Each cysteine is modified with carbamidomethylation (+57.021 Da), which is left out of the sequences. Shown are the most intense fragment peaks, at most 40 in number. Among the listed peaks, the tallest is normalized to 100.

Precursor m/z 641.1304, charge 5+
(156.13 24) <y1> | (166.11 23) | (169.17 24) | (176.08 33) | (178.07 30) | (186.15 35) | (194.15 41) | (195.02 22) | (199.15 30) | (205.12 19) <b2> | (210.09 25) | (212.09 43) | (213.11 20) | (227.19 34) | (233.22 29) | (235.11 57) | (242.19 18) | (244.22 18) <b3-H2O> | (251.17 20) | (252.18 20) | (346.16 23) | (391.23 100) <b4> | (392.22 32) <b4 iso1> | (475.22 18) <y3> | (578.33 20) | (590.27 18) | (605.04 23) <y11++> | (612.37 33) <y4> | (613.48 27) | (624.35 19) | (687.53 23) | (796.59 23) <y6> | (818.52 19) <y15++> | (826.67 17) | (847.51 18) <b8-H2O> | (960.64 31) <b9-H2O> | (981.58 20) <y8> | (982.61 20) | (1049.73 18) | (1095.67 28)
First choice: FGGEFTPELQANFQKVVTGVANALAHRYH
Certainty: very likely, 90%
Other candidates: none
Chemical formula: C146H217N41O41; Monoisotopic mass: 3200.6156 Da; Mass error: +0.0 ppm; Explained intensity: 34%; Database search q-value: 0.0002

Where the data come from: Digested with trypsin. The technique used to fragment the peptides was HCD. Fragment m/z values are accurate only to about 0.5.